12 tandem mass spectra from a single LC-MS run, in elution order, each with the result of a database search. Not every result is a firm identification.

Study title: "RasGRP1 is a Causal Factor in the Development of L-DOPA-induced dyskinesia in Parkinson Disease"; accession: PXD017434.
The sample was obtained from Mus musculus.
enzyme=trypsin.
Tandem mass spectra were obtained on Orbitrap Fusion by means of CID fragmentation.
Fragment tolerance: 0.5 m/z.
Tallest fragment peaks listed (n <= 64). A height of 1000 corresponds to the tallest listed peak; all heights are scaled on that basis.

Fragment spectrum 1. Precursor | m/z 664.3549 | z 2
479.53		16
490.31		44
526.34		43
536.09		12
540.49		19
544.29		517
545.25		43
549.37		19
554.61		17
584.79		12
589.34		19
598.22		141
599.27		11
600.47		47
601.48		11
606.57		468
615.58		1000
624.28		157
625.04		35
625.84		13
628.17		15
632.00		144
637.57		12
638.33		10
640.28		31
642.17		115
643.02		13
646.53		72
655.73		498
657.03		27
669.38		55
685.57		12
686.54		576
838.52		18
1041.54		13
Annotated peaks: 490.31 y_2 | 686.54 y_4 | 642.17 b_4 | 598.22 b_7^2+ | 669.38 y_4-NH3 | 544.29 b_4-H3PO4 | 624.28 b_4-H2O | 615.58 prec-H3PO4^2+ | 655.73 prec-H2O^2+ | 545.25 b_4-H3PO4 M+1 | 643.02 b_4 M+1
Possible identities:
1. [TMT6plex]-GSS[Phospho]TPVK[TMT6plex]N (confidence 0.35)
2. [TMT6plex]-GSST[Phospho]PVK[TMT6plex]N (confidence 0.35)
3. [TMT6plex]-GS[Phospho]STPVK[TMT6plex]N (confidence 0.30)

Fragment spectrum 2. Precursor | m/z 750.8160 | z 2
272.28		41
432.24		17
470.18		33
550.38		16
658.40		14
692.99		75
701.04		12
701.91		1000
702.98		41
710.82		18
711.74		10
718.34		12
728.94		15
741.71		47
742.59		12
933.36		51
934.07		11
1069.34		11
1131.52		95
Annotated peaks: 272.28 y_2 | 432.24 b_2 | 933.36 b_6 | 470.18 y_4-H3PO4 | 1131.52 b_8-H3PO4 | 701.91 prec-H3PO4^2+ | 741.71 prec-H2O^2+
Possible identities:
1. [TMT6plex]-TTPEC[Carbamidomethyl]DES[Phospho]PR (confidence 0.90)
Modifications: a TMT 6/10/11-plex tag on the N-terminus, carbamidomethylation on C5 and phosphorylation on S8 | Bonds covered: 3 of 9 | Order not fixed by the main ion series: T1-T2, P3-D6, E7-S8, P9-R10

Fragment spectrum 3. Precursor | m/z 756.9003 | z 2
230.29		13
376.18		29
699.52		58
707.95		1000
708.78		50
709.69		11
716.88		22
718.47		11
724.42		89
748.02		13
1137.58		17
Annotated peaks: 376.18 y_1 | 1137.58 b_8 | 724.42 a_5 | 707.95 prec-H3PO4^2+
Possible identities:
1. [TMT6plex]-ALGNS[Phospho]NRDK[TMT6plex] (confidence 0.60)

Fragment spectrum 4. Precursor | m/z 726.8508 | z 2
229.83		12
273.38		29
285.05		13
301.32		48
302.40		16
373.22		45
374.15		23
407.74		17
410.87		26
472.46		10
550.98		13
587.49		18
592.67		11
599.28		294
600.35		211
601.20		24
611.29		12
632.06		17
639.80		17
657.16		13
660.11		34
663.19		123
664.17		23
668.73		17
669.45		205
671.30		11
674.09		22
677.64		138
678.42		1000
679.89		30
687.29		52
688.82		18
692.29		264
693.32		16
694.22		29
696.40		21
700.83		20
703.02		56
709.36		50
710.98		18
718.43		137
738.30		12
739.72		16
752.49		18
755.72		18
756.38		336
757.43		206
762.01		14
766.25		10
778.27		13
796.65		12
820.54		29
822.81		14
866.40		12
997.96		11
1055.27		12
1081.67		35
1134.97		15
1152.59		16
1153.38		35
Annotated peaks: 373.22 y_3 | 599.28 y_5 | 301.32 b_1 | 756.38 b_6-H3PO4 | 273.38 a_1 | 677.64 prec-H3PO4^2+ | 757.43 b_6-H3PO4 M+1
Possible identities:
1. [TMT6plex]-APSTST[Phospho]PEPTR (confidence 0.35)
2. [TMT6plex]-APSTS[Phospho]TPEPTR (confidence 0.20)
3. [TMT6plex]-APST[Phospho]STPEPTR (confidence 0.15)
4. [TMT6plex]-APS[Phospho]TSTPEPTR (confidence 0.15)

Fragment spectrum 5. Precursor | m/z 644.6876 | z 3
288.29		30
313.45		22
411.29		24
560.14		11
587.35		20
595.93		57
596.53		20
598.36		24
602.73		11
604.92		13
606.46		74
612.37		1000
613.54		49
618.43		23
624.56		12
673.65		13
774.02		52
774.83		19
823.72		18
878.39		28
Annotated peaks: 288.29 y_2 | 587.35 b_1 | 878.39 b_4 | 774.02 b_11-H3PO4^2+ | 612.37 prec-H3PO4^3+
Possible identities:
1. [TMT6plex]-K[TMT6plex]PPPGGAS[Phospho]REELR (confidence 0.90)
Modifications: a TMT 6/10/11-plex tag on the N-terminus, a TMT 6/10/11-plex tag on K1 and phosphorylation on S8 | Bonds covered: 3 of 12 | Order not fixed by the main ion series: G5-E11, L12-R13

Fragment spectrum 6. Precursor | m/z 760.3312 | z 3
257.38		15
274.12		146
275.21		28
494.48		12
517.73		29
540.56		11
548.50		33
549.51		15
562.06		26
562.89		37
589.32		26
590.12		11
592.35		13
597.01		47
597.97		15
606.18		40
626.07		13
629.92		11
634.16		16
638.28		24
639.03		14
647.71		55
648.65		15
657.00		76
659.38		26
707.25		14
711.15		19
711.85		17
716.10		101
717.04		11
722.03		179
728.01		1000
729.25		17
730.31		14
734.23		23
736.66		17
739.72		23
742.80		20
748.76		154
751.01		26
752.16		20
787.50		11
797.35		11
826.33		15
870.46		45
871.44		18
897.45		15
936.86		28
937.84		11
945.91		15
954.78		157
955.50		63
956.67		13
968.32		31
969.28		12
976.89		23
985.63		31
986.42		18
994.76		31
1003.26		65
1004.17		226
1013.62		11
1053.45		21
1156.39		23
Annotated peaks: 274.12 y_2 | 589.32 y_5 | 1156.39 y_10 | 1003.26 b_15^2+ | 870.46 y_8-H3PO4 | 638.28 y_11-H2O^2+ | 936.86 b_14-H2O^2+ | 954.78 b_15-H3PO4^2+ | 1004.17 b_16-H3PO4^2+ | 728.01 prec-H3PO4^3+ | 871.44 y_8-H3PO4 M+1
Possible identities:
1. [TMT6plex]-VMHTQC[Carbamidomethyl]HSTPDS[Phospho]AEDVR (confidence 0.75)
2. [TMT6plex]-VMHTQC[Carbamidomethyl]HST[Phospho]PDSAEDVR (confidence 0.20)
3. [TMT6plex]-VMHTQC[Carbamidomethyl]HS[Phospho]TPDSAEDVR (confidence 0.05)

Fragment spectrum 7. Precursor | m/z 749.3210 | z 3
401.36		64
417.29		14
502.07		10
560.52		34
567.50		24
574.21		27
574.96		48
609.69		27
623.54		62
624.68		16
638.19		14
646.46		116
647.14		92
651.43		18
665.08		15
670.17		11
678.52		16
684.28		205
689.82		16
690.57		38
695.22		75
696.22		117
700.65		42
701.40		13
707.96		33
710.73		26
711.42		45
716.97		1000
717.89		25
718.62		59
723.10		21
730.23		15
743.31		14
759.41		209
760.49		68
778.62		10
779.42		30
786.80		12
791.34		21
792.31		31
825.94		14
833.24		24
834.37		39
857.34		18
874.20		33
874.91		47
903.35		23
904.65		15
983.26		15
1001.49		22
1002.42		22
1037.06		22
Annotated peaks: 401.36 y_3 | 1001.49 y_9 | 647.14 y_12^2+ | 690.57 b_5 | 567.50 y_5-H3PO4 | 646.46 y_13-H3PO4^2+ | 759.41 b_6-H3PO4 | 716.97 prec-H3PO4^3+ | 760.49 b_6-H3PO4 M+1
Possible identities:
1. [TMT6plex]-GSNSDS[Phospho]PPGHPAPAPS[Phospho]PER (confidence 0.85)
2. [TMT6plex]-GSNS[Phospho]DSPPGHPAPAPS[Phospho]PER (confidence 0.05)
3. [TMT6plex]-GS[Phospho]NSDSPPGHPAPAPS[Phospho]PER (confidence 0.05)
Modifications: a TMT 6/10/11-plex tag on the N-terminus, phosphorylation on S6 and phosphorylation on S16 | Bonds covered: 4 of 18 | Order not fixed by the main ion series: G1-D5, S6-P7, P8-H10, P11-S16, P17-R19

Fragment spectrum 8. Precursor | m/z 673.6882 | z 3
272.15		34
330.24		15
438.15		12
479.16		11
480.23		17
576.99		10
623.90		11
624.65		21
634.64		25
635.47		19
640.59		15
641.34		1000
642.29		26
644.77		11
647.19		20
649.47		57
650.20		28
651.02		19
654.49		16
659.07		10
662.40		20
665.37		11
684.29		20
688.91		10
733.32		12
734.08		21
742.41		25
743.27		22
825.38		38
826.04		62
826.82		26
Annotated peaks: 272.15 y_2 | 649.47 b_8^2+ | 742.41 b_10^2+ | 641.34 prec-H3PO4^3+
Possible identities:
1. [TMT6plex]-AK[TMT6plex]PAMPQDSVPS[Phospho]PR (confidence 0.90)
Modifications: a TMT 6/10/11-plex tag on the N-terminus, a TMT 6/10/11-plex tag on K2 and phosphorylation on S12 | Bonds covered: 3 of 13 | Order not fixed by the main ion series: A1-D8, S9-V10, P11-S12, P13-R14

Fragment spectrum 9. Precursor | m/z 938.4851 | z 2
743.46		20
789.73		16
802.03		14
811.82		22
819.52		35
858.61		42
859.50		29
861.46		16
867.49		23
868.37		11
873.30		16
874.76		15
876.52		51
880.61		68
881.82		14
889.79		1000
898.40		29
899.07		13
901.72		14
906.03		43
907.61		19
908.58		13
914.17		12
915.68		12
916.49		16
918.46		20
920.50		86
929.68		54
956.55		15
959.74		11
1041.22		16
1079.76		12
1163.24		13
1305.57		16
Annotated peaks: 819.52 y_7 | 920.50 y_8 | 743.46 b_3-H3PO4 | 858.61 b_4-H3PO4 | 959.74 b_5-H3PO4 | 889.79 prec-H3PO4^2+ | 929.68 prec-H2O^2+ | 859.50 b_4-H3PO4 M+1
Possible identities:
1. [TMT6plex]-SK[TMT6plex]S[Phospho]DTPYLAEAR (confidence 0.50)
2. [TMT6plex]-S[Phospho]K[TMT6plex]SDTPYLAEAR (confidence 0.30)
3. [TMT6plex]-SK[TMT6plex]SDT[Phospho]PYLAEAR (confidence 0.10)

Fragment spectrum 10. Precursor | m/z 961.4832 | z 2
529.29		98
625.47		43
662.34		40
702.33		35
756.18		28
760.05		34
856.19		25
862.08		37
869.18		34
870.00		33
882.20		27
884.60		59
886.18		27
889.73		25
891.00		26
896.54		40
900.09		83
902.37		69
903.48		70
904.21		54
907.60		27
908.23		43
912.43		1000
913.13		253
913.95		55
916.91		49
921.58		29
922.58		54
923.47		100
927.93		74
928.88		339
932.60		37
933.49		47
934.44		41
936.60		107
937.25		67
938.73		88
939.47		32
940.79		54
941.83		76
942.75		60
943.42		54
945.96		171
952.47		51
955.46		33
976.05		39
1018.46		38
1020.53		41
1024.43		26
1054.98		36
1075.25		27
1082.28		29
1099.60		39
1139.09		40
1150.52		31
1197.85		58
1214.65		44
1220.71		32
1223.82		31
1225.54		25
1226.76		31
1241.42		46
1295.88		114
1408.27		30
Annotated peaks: 529.29 y_5 | 923.47 y_9 | 1020.53 y_10 | 1220.71 y_12 | 702.33 b_4 | 902.37 b_6 | 1226.76 b_10 | 922.58 y_10-H3PO4 | 884.60 b_6-H2O | 1295.88 b_11-H3PO4 | 912.43 prec-H3PO4^2+
Possible identities:
1. [TMT6plex]-QSQESLPGAVS[Phospho]PLSGR (confidence 0.90)
Modifications: a TMT 6/10/11-plex tag on the N-terminus and phosphorylation on S11 | Bonds covered: 5 of 15 | Order not fixed by the main ion series: Q1-E4, S5-L6, G8-V10, P12-R16

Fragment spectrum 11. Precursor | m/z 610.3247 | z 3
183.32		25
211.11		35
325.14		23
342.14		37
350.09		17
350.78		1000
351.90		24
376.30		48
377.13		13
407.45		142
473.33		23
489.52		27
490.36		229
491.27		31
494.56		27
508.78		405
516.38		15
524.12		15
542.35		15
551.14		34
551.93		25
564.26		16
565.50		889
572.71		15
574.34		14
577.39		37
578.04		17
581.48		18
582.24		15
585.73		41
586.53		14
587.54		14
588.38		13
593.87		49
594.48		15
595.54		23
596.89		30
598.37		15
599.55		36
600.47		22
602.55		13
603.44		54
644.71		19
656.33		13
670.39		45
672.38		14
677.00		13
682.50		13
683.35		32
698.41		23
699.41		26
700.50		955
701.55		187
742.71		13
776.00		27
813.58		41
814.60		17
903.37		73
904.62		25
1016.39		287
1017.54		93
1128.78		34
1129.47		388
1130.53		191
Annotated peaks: 376.30 y_1 | 490.36 y_2 | 603.44 y_3 | 700.50 y_4 | 350.78 y_4^2+ | 813.58 y_5 | 407.45 y_5^2+ | 683.35 b_4 | 903.37 b_6 | 1016.39 b_7 | 508.78 b_7^2+ | 1129.47 b_8 | 565.50 b_8^2+ | 670.39 b_10^2+ | 473.33 y_2-NH3 | 377.13 y_1 M+1 | 491.27 y_2 M+1 | 701.55 y_4 M+1 | 814.60 y_5 M+1 | 1017.54 b_7 M+1 | 1130.53 b_8 M+1
Possible identities:
1. [TMT6plex]-GNS[Phospho]DGYIIPINK[TMT6plex] (confidence 0.65)
2. [TMT6plex]-GNSDGY[Phospho]IIPINK[TMT6plex] (confidence 0.35)

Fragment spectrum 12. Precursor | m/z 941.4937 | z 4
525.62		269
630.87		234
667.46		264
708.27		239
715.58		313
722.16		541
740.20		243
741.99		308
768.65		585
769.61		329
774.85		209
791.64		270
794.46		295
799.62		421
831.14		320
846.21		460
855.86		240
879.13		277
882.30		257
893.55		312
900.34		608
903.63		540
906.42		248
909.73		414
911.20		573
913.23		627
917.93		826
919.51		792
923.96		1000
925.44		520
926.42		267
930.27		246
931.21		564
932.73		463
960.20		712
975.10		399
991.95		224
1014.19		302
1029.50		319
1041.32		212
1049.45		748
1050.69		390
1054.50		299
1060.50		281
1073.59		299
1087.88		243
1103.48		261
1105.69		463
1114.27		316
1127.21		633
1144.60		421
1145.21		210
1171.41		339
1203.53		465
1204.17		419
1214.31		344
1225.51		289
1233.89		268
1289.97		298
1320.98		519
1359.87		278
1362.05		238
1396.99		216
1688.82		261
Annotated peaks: 794.46 y_7 | 1049.45 y_10 | 525.62 y_10^2+ | 923.96 y_18^2+ | 1203.53 b_21^2+
Possible identities:
1. [TMT6plex]-VRVSTETSSPLS[Phospho]PPAVPPPPVPVLPGTSSSQTER (confidence 0.25)
2. [TMT6plex]-VRVSTETSS[Phospho]PLSPPAVPPPPVPVLPGTSSSQTER (confidence 0.20)